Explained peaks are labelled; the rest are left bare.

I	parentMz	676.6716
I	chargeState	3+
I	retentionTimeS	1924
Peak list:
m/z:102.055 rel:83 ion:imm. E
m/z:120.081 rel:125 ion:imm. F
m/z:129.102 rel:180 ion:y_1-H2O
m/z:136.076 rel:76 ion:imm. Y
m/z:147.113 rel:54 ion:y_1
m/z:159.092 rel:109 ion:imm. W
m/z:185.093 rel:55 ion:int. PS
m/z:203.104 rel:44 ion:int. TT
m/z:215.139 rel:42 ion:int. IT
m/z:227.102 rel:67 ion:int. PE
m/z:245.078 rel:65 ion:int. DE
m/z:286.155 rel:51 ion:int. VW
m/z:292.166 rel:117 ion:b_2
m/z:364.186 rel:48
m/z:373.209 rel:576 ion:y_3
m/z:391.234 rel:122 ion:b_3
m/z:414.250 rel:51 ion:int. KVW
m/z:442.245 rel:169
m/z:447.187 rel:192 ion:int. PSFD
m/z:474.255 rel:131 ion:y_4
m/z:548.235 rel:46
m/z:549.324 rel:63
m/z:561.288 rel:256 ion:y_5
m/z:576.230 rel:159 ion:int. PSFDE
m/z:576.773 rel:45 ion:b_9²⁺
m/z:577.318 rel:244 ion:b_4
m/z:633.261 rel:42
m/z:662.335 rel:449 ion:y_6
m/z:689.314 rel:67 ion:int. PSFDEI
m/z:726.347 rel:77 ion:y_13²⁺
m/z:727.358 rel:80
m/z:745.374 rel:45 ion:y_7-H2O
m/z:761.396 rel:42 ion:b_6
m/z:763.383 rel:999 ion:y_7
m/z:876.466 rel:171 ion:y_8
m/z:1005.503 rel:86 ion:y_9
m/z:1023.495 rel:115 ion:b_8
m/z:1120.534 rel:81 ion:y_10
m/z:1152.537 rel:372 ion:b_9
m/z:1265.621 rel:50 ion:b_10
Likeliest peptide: YKVWPSFDEITTSTPEK
Reliability: near certain
Formula: C94H138N20O30
Bonds covered: 13 of 16
From protein: Large ribosomal subunit protein uL2 (rplB, B2UMT7)
Residues: 15-31
Organism: Akkermansia muciniphila
Stretches of unproven order: Y1-K2, P5-S6, P15-E16

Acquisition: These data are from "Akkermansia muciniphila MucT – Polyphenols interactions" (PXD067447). The sample was obtained from Akkermansia muciniphila ATCC BAA-835. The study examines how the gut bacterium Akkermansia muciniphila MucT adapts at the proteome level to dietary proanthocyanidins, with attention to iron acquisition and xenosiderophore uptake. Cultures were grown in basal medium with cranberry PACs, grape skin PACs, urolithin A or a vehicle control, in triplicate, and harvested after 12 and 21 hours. Recorded for this sample: strain: MucT (ATCC BAA-835); material: cells; medium: basal medium; treatment: vehicle control; time: 12 h. The sample was digested using trypsin. Instrument: Orbitrap Exploris 480; fragmentation: HCD.